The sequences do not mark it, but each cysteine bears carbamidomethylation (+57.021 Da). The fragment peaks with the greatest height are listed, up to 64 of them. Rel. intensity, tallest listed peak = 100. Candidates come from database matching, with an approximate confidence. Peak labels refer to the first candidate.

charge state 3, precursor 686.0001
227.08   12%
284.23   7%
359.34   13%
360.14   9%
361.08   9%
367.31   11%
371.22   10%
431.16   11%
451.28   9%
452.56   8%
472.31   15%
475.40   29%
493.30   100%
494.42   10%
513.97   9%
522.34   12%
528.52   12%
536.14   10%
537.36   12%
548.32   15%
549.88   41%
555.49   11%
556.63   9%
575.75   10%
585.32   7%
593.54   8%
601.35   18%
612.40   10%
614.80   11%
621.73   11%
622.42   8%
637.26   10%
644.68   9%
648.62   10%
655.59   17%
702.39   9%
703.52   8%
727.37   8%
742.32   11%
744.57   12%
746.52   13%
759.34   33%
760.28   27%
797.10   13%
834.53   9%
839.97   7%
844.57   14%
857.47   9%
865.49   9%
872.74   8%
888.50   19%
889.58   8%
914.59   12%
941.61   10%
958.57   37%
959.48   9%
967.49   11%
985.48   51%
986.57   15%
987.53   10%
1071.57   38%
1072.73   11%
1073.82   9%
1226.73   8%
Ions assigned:
y3 +CHR: 472.31
y4 +E: 601.35
y5 +T: 702.39
y6 +G: 759.34
y7 +E: 888.50
y8 +P: 985.48
y8++: 493.30
y9++ +I: 549.88
b5: 593.54
b8 +YSD: 958.57
b9 +I: 1071.57
b10++ +P: 585.32
b12+++ +EG: 452.56
b16++: 941.61
y6-NH3: 742.32
y8-H2O: 967.49
y7 isotope: 889.58
b8 isotope: 959.48
y8 isotope: 986.57
b9 isotope: 1072.73
Rank 1: TLLHKYSDIPEGTECHR
Match confidence: confident, 99%
Alternative assignments: none in contention
Modifications: only the fixed ones
Molecular formula: C88H138N26O29S
Monoisotopic mass: 2054.9844 Da
Explained intensity: 48%
Bond coverage: 9 of 16
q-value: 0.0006
Source protein: NADH dehydrogenase [ubiquinone] 1 alpha subcomplex subunit 11 (NDUFA11, A0A8D1UWC0)
Position in protein: 4-20
Organism: Sus scrofa
Precursor neutral mass: 2054.978 Da

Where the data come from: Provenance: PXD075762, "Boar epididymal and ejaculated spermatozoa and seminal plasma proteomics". Material from Sus scrofa domesticus was analysed. Sample details: strain: Pietrain; material: epididymal spermatozoa; health: mature fertile; fraction: gel band 18; extract: SDS extraction, SDS-PAGE in-gel tryptic digest. Proteolysis was carried out with trypsin. Acquisition: CID on LTQ Orbitrap Velos. Low-resolution MS/MS; allow 0.5 m/z on fragment masses.